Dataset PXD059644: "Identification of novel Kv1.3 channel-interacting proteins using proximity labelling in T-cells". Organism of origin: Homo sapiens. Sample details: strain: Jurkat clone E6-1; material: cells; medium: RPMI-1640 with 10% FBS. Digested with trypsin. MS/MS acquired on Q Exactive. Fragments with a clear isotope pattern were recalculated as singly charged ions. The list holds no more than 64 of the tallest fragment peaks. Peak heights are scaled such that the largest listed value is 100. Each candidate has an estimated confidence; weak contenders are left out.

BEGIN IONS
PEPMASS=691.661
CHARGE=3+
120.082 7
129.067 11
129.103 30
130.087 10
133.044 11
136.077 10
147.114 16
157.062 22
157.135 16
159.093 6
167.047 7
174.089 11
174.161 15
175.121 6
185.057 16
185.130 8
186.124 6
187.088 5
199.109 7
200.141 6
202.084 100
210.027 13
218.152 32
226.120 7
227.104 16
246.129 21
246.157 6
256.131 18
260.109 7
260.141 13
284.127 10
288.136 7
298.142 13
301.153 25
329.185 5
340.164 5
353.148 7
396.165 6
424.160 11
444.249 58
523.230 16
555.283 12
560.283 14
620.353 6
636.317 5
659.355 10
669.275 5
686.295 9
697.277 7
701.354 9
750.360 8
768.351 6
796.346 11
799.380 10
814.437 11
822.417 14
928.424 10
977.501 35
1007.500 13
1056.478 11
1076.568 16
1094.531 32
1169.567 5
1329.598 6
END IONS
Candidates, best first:
1. SNVC[Carbamidomethyl]IN[Deamidated]GNHVYLEQPEAK | 0.85
2. SNVC[Carbamidomethyl]INGN[Deamidated]HVYLEQPEAK | 0.10
Modifications: carbamidomethylation on C4 and deamidation on N6; Intensity explained: 57%; Bonds covered: 10 of 17; Neutral mass: 2071.961 Da; Residues the ladder does not order: S1-N2, C4-I5, N6-H9, E13-Q14, P15-E16
Peak annotations (top candidate): 129.103 y1-H2O+; 130.087 y1-NH3+; 133.044 immonium C(cam); 136.077 immonium Y; 147.114 y1+; 174.089 a2+; 185.057 b2-NH3+; 199.109 internal PE-CO; 200.141 y2-H2O+; 202.084 b2+; 218.152 y2+; 226.120 internal QP; 227.104 internal PE; 260.109 internal VC[Carbamidomethyl]; 284.127 b3-NH3+; 298.142 internal PEA; 301.153 b3+; 329.185 y3-H2O+; 424.160 internal N[Deamidated]GNH; 444.249 y4+; 555.283 y5-NH3+; 701.354 y6+; 750.360 y13++; 814.437 y7+; 928.424 b16++; 977.501 y8+; 1076.568 y9+